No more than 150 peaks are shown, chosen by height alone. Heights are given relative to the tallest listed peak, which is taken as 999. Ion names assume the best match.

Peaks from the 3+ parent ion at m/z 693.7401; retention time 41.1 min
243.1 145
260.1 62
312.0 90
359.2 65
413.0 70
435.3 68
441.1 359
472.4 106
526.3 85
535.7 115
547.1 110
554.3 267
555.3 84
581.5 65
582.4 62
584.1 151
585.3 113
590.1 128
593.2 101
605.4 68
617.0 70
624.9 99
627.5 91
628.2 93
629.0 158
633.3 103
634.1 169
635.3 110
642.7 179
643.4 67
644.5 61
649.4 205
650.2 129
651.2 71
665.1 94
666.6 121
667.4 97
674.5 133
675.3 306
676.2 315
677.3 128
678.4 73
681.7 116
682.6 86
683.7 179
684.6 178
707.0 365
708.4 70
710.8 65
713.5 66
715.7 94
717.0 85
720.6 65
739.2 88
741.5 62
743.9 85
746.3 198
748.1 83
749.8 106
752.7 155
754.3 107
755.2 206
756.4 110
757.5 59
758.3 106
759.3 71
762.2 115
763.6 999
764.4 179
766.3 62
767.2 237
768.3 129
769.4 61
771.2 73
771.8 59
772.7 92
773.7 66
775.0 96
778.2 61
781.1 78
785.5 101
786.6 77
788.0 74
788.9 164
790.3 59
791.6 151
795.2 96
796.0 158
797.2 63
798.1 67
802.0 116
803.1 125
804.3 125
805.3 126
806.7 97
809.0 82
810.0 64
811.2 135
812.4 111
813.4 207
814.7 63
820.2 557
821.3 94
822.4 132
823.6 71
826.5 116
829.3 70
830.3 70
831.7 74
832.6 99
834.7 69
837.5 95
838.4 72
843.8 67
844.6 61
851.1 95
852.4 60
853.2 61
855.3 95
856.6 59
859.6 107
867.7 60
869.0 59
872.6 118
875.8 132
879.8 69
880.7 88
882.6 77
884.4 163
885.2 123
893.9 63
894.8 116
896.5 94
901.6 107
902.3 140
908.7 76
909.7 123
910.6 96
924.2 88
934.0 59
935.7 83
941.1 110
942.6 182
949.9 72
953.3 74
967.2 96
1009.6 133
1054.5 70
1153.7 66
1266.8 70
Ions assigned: 260.1 y2 +LK, 359.2 y3 +V, 472.4 y4 +L, 813.4 y7 +NNL, 942.6 y8 +E, 535.7 y9^2 +K, 593.2 y10^2 +D, 707.0 y12^2 +KV, 763.6 y13^2 +I, 820.2 y14^2 +I, 884.4 y15^2 +E, 941.1 y16^2 +L, 312.0 b3 +[Gln->pyro-Glu]-QSL, 441.1 b4 +E, 554.3 b5 +I, 1009.6 b9, 748.1 b13^2, 804.3 b14^2 +L, 967.2 b17^2 +LVL, 634.1 b11^2 or y11-18^2, 555.3 b5 13C
Interpretation: [Gln->pyro-Glu]-QSLEIIKVDKENNLLVLK
Confidence: firm
Chemical formula: C94H163N23O29
Mass error: -0.1 ppm
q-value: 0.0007
Protein: Large ribosomal subunit protein uL3 (rplC, Q4AAE0)
Location: 173-190
Order taken from the database: Q1-S2, K7-V8

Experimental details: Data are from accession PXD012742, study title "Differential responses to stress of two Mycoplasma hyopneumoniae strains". Species listed for the study: Mesomycoplasma hyopneumoniae J and Mesomycoplasma hyopneumoniae 7448. Conditions of this sample: strain: 7448; treatment: control (no stress). The digesting enzyme was trypsin. The instrument was LTQ Orbitrap Elite, and the fragmentation method was CID. MS2 resolution: low (0.5 m/z tolerance).